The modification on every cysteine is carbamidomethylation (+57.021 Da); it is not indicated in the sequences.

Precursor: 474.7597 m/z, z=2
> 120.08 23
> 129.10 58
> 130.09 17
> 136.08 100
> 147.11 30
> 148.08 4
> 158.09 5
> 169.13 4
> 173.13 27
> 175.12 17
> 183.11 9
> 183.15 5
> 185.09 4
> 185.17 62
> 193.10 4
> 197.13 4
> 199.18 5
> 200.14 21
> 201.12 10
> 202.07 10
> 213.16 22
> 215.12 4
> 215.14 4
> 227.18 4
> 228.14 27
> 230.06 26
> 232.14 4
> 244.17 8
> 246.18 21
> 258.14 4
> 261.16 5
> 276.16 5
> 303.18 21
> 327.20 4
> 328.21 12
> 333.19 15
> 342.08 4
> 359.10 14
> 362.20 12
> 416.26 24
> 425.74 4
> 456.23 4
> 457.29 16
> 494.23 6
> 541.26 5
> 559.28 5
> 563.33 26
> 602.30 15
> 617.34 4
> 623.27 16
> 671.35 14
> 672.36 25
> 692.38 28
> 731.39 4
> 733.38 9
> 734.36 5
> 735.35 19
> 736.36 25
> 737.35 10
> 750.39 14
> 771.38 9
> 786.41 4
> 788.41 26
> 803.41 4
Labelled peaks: y1 at 147.11, y2 at 276.16, y4 at 494.23, y5 at 623.27, y6 at 736.36, b2 at 213.16, y1-H2O at 129.10, y1-NH3 at 130.09, y2-H2O at 258.14, y5-CH4SO at 559.28, y6-CH4SO at 672.36, a2 at 185.17
Rank 1: VLIEAM(+15.99)EK [confident]
Modifications: oxidation on M6 | Molecular formula: C41H73N9O14S | Source protein: Large ribosomal subunit protein eL14z (RPL14A, Q9SIM4) | Location: 70-77 | Measured neutral mass: 947.505 Da | Residues whose order the peaks leave open: V1-L2, A5-M6

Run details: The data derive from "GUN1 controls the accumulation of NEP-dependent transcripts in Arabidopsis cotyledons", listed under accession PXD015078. The sample comes from Arabidopsis thaliana. Proteolysis was carried out with trypsin. Source instrument: Q Exactive.